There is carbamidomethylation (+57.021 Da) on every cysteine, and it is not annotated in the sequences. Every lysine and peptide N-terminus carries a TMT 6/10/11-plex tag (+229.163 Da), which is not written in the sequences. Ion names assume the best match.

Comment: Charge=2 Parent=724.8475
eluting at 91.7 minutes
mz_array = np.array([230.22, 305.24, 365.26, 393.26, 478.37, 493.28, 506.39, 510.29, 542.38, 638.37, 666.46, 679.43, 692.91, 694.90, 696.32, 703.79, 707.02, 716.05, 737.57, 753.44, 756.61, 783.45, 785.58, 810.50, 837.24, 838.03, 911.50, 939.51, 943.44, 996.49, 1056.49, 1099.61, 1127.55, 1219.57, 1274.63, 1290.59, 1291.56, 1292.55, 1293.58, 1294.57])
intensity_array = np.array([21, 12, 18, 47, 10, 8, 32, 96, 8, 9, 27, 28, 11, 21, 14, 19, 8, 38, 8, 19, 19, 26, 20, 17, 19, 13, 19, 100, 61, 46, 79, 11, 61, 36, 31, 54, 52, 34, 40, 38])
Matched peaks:
  510.29 y4+
  696.32 y6+ +GE
  783.45 y7+ +S
  943.44 y8+ +C
  1056.49 y9+ +L
  393.26 b1+ +Y
  506.39 b2+ +L
  666.46 b3+ +C
  753.44 b4+ +S
  810.50 b5+ +G
  939.51 b6+ +E
  996.49 b7+ +G
  1127.55 b8+ +M
  1274.63 b9+ +F
  305.24 y2-NH3+
  493.28 y4-NH3+
  679.43 y6-NH3+
  365.26 a1+
  478.37 a2+
  638.37 a3+
  911.50 a6+
  716.05 prec-H2O++
Best match: YLCSGEGMFR (very high)
Backbone bonds with an ion: 9 of 9 | Source protein: Run domain Beclin-1-interacting and cysteine-rich domain-containing protein (RUBCN, Q92622) | Protein positions: 457-466

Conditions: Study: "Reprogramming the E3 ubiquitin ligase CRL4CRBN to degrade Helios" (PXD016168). Sample organism: Homo sapiens. Experimental condition: run type: fraction series; strain: Jurkat; material: cells; health: T-cell acute lymphoblastic leukemia cell line; time: 4 hours; tmt channels: vehicle (DMSO) x3, ALV1 1 µM, ALV2 1 µM; fraction: 7. The proteins underwent trypsin digestion. These are CID spectra acquired on Orbitrap Fusion Lumos. Expect fragment mass errors of up to 0.5 m/z.